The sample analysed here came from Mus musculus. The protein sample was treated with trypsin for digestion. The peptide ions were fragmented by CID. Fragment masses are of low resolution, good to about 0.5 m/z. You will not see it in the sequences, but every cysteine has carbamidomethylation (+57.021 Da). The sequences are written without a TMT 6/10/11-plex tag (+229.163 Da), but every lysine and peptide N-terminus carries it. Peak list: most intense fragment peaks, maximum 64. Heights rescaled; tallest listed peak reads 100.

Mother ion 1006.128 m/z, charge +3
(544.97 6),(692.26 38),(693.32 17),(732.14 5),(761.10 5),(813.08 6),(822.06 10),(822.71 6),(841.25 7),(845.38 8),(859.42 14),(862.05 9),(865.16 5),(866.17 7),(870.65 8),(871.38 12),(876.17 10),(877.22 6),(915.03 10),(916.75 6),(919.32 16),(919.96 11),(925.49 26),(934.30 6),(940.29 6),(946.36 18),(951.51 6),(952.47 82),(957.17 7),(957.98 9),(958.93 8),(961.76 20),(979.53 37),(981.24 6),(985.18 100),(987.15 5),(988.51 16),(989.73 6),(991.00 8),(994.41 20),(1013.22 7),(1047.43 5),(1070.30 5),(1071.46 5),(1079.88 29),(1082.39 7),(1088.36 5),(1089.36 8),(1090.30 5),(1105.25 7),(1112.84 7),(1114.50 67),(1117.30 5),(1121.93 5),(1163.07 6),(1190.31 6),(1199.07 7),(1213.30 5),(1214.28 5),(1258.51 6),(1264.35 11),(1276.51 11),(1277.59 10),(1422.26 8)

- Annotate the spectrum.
  692.26,y5
859.42,y6 +S[Phospho]
1264.35,y21^2+
845.38,b5
1088.36,b7 +NE
1276.51,b9 +TS
1079.88,b17^2+
841.25,y6-H2O
876.17,y7-H3PO4
862.05,y14-H2O^2+
1258.51,b9-H2O
822.06,y14-H3PO4^2+ or y13^2+
1114.50,y9-H3PO4 or b18-H3PO4^2+
693.32,y5 13C
877.22,y7-H3PO4 13C
1277.59,b9 13C

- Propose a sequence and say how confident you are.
  LM[Oxidation]ELLNETSPSSQETHDS[Phospho]PFCLR (98%)

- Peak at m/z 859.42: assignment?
  Peak at m/z 859.42, assigned y6: the last 6 residues (SPFCLR), charge 1+.

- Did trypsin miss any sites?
  Missed cleavages: none.

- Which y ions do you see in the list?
  y5, y6 and y21.